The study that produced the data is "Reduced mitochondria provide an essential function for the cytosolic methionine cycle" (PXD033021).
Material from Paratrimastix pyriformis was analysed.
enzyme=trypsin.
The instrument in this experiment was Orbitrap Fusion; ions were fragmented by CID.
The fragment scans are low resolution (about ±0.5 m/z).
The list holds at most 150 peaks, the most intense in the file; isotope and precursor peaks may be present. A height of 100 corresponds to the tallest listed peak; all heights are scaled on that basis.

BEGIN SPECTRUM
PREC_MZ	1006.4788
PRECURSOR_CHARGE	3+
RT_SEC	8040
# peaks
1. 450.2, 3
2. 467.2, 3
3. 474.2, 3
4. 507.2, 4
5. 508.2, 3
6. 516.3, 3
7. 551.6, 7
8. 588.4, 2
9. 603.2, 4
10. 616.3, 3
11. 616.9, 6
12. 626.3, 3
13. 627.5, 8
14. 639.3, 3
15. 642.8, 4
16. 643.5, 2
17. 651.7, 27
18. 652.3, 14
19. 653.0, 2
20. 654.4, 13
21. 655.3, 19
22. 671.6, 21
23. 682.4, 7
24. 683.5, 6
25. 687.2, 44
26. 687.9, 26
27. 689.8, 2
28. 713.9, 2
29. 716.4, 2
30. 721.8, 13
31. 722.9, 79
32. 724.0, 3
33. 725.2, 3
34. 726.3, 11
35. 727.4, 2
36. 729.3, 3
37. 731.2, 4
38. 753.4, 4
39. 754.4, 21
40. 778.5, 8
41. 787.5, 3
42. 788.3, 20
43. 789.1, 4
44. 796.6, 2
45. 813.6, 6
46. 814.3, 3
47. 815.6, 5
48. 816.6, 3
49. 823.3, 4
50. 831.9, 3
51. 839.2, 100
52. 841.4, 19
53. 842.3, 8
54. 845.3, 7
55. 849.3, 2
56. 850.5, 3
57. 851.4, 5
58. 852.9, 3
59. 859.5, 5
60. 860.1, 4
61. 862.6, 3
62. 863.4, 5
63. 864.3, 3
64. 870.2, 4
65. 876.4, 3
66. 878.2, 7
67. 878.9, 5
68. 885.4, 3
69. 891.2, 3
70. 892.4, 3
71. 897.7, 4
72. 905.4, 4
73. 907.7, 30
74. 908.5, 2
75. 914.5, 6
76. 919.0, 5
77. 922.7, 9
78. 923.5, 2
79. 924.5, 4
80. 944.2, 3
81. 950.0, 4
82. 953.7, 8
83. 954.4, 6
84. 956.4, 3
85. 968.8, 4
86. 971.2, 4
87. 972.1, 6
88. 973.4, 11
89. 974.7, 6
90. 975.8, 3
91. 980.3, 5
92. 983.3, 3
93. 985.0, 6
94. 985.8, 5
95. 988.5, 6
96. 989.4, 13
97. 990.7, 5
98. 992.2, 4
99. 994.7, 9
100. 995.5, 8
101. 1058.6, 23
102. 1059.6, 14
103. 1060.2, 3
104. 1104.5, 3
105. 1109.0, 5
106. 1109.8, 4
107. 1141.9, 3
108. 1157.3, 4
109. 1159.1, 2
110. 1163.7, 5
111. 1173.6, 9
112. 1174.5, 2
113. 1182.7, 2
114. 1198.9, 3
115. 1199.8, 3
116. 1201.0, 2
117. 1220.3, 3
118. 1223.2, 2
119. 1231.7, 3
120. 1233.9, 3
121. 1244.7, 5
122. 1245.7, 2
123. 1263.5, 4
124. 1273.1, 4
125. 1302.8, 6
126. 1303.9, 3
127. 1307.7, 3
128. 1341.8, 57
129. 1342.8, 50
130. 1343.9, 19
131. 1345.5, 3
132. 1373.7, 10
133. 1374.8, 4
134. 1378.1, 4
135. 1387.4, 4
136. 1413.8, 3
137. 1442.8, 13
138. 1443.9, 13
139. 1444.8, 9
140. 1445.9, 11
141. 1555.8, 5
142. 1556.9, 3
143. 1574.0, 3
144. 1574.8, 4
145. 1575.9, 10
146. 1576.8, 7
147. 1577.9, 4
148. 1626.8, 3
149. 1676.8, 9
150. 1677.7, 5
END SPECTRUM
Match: [+229.1629]-FAAYYQEEAAAMTPADPVMQEEVAR
How sure: 0.99
Modifications: a TMT 6/10/11-plex tag on the N-terminus | Chemical formula: C130[13C]4H202N31[15N]O43S2 | Share of listed intensity explained: 43% | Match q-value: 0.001 | From protein: Cell surface protein (PAPYR_6974, A0ABQ8UHX6) | Position in protein: 743-767
Ion assignments: 839.2 b13++, 722.9 b11++, 1341.8 y12, 1342.8 y12 M+1, 1058.6 y9, 671.6 y12++, 788.3 b12++, 1059.6 y9 M+1, 721.8 y13++, 654.4 a4, 1442.8 y13, 1443.9 y13 M+1, 973.4 b6, 1373.7 b10, 1575.9 b12, 1676.8 b13, 1173.6 y10, 682.4 b4, 1576.8 b12 M+1, 1302.8 b9, 1244.7 y11, 1677.7 b13 M+1, 1374.8 b10 M+1, 1303.9 b9 M+1, 474.2 y4, 1231.7 b8, 862.6 y7, 1174.5 y10 M+1, 1245.7 y11 M+1